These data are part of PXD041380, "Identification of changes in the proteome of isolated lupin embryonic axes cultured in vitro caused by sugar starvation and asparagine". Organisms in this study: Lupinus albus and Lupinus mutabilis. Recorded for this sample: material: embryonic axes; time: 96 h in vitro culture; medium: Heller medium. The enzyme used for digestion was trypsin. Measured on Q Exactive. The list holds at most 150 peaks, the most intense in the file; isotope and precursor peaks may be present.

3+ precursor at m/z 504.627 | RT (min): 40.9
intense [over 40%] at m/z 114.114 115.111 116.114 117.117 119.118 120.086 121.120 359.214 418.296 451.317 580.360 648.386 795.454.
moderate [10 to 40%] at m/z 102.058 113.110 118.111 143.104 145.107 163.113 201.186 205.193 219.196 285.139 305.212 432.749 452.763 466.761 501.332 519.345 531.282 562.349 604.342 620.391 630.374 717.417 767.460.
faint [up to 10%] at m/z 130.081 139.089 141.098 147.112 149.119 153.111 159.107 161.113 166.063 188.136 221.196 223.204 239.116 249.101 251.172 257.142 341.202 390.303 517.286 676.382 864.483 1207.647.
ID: [iTRAQ8plex]-LTEFHEK[iTRAQ8plex]
Certainty: 0.99
Modified residues: an iTRAQ 8-plex tag on the N-terminus and an iTRAQ 8-plex tag on K7
Backbone bonds with an ion: 6 of 6
Fragment annotation: reporter (113.11), reporter (114.11), reporter (115.11), reporter (116.11), reporter (117.12), reporter (118.11), reporter (119.12), reporter (121.12), whole tag (305.21), y3^2 (359.21), a1 (390.30), b1 (418.30), y4^2 (432.75), y1 (451.32), b5^2 (466.76), b2-18 (501.33), b2 (519.35), b6^2 (531.28), y2-18 (562.35), y2 (580.36), a3 (620.39), b3-18 (630.37), b3 (648.39), y3 (717.42), a4 (767.46), b4 (795.45), y4 (864.48)